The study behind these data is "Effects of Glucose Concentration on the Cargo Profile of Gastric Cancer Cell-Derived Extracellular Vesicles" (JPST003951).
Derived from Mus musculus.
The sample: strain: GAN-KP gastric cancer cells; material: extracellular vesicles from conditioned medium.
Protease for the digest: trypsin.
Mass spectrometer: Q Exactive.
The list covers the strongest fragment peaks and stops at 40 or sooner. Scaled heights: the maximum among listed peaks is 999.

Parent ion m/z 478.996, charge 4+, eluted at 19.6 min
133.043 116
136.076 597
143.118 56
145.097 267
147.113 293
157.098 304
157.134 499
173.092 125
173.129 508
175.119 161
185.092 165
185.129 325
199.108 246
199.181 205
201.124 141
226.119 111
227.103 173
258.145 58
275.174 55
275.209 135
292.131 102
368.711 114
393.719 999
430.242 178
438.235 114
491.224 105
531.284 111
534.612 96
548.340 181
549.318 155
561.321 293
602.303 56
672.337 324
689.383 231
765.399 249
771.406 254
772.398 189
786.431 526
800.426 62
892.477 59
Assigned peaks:
147.113 → y1
275.209 → y2
548.340 → y5
765.399 → y7
800.426 → y14++
185.092 → b2
157.098 → a2
292.131 → int. YAG
133.043 → Imm-C(cam)
136.076 → Imm-Y
Best candidate: SPEPVRFTYAGC[+57.0215]SSVKK 90%
Mods: carbamidomethylation on C12
Elemental formula: C84H133N23O26S
Explained intensity: 25%
Backbone bonds with an ion: 6 of 16
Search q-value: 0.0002
Protein match: CCN family member 1 (Ccn1, P18406)
Order taken from the database: S1-P2, P4-A10, G11-C12, S13-V15